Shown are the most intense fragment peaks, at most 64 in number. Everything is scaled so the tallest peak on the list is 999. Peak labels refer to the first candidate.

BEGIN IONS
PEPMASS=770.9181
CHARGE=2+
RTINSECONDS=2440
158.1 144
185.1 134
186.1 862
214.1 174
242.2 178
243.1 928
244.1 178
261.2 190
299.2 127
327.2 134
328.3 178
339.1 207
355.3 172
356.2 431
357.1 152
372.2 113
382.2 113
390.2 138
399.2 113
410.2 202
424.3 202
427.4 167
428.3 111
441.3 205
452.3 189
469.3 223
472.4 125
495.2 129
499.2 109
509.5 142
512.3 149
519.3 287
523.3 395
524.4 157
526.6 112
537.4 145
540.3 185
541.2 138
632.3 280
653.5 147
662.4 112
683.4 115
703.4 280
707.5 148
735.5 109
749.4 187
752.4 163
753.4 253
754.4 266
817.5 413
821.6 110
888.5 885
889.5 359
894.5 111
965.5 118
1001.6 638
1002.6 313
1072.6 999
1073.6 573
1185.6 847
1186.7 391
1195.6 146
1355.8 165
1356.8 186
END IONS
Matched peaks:
- y2, 261.2
- y3, 390.2
- y4, 519.3
- y5, 632.3
- y6, 703.4
- y7, 817.5
- y8, 888.5
- y9, 1001.6
- y10, 1072.6
- y11, 1185.6
- y13, 1355.8
- b2, 186.1
- b3, 243.1
- b4, 356.2
- b5, 469.3
- b6, 540.3
- b7, 653.5
- y3-H2O, 372.2
- b4-NH3, 339.1
- b5-NH3, 452.3
- b6-NH3, 523.3
- b8-NH3, 707.5
- a2, 158.1
- a4, 328.3
- a5, 441.3
- a6, 512.3
- b4 iso1, 357.1
- b6-NH3 iso1, 524.4
- y8 iso1, 889.5
- y9 iso1, 1002.6
- y10 iso1, 1073.6
- y11 iso1, 1186.7
Call: NAGLLAIANALEENK
Chance of being right: 0.99
Formula: C66H113N19O23
Theoretical neutral mass: 1539.8257 Da
Mass error: -2.6 ppm
Matched intensity: 71%
Bonds covered: 12 of 14
Neutral mass: 1539.822 Da
Residues the ladder does not order: N1-A2, N14-K15

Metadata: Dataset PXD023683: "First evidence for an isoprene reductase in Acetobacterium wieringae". Recorded for this sample: organism: enrichment culture (Acetobacterium wieringae and Comamonas sp.); material: cells; medium: H2/bicarbonate minimal medium; treatment: isoprene; time: 10 days. Protease used: trypsin. How were the spectra acquired? On Orbitrap Fusion Lumos, using HCD. Fragment m/z values are accurate only to about 0.5.